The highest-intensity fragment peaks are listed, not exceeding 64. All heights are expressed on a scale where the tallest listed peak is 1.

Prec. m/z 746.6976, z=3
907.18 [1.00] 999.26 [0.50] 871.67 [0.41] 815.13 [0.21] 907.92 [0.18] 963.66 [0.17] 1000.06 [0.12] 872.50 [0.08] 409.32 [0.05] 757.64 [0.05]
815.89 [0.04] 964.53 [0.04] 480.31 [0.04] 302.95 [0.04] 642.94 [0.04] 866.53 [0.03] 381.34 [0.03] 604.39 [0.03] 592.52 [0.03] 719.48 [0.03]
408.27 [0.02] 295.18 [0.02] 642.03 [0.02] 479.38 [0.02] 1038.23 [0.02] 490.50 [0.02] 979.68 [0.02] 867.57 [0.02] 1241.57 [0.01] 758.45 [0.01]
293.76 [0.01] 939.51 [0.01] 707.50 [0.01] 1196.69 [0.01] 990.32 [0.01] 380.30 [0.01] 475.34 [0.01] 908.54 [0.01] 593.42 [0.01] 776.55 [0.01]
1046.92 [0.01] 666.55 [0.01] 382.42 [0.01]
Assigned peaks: 604.39 is y_5; 302.95 is y_5²⁺; 719.48 is y_6 +D; 866.53 is y_7 +F; 642.03 is y_11²⁺; 757.64 is y_13²⁺ +C[+57.0215]A; 815.13 is y_14²⁺ +D; 871.67 is y_15²⁺ +L; 907.18 is y_16²⁺ +A; 963.66 is y_17²⁺ +I; 642.94 is y_17³⁺; 999.26 is y_18²⁺ +A; 295.18 is b_3-H2O; 408.27 is b_4-H2O; 409.32 is b_4-NH3; 479.38 is b_5-H2O; 480.31 is b_5-NH3; 592.52 is b_6-H2O; 593.42 is b_6-H2O isotope
Interpretation: QIAIALDC[+57.0215]ASSELFDEGDRK (secure, 99%)
Modifications: carbamidomethylation on C8
Molecular formula: C94H152N26O35S
Precursor mass error: +3.4 ppm
Share of listed intensity explained: 78%
Backbone bonds with an ion: 10 of 19
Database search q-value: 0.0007
Protein: phosphopyruvate hydratase (eno02, Q9LEK7)
Neutral mass: 2237.071 Da
Order not shown by the fragments: Q1-I2, C8-A9, S10-L13, E16-K20

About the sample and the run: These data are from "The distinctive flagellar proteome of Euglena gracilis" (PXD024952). Taxon: Euglena gracilis. Conditions of this sample: strain: Z1; medium: Hutner's medium; material: flagellar fraction. Protein digestion was performed with trypsin. Instrument used: LTQ Orbitrap Velos. Fragmentation used: CID. Fragment masses are of low resolution, good to about 0.5 m/z.